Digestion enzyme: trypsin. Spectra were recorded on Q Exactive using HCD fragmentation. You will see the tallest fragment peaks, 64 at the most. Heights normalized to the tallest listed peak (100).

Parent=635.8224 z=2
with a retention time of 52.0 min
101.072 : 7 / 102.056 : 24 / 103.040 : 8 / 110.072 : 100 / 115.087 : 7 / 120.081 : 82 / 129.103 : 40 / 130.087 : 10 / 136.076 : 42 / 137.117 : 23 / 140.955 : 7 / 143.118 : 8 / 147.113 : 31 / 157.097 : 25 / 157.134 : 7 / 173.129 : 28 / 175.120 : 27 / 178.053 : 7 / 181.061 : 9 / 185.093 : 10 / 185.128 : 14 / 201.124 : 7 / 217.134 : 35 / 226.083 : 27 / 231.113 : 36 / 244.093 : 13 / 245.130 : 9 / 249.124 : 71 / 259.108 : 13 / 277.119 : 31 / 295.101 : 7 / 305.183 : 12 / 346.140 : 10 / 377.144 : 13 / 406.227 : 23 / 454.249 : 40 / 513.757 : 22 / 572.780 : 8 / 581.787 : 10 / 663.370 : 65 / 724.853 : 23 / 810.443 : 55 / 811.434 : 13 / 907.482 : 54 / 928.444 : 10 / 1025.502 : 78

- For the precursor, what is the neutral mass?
  Take the m/z, subtract 1.00728, multiply what remains by 2, and you get 1269.630 Da.

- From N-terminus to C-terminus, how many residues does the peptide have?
  Length: 12 residues.

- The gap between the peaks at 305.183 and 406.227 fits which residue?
  gap=101.044; residue=threonine (T); residue mass=101.048

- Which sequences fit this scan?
  #1 EFSPFGSITSAK (99%)

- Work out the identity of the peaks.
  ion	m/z
y1	147.113
y3	305.183
y4	406.227
y7	663.370
y8	810.443
y9	907.482
y9^2	454.249
b2	277.119
y1-H2O	129.103
y1-NH3	130.087
y2-NH3	201.124
b2-H2O	259.108
b3-H2O	346.140
a1	102.056
a2	249.124
int. SP-CO	157.097
int. SP	185.093
int. PF-CO	217.134
int. PF	245.130
immonium F	120.081

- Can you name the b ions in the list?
  b2.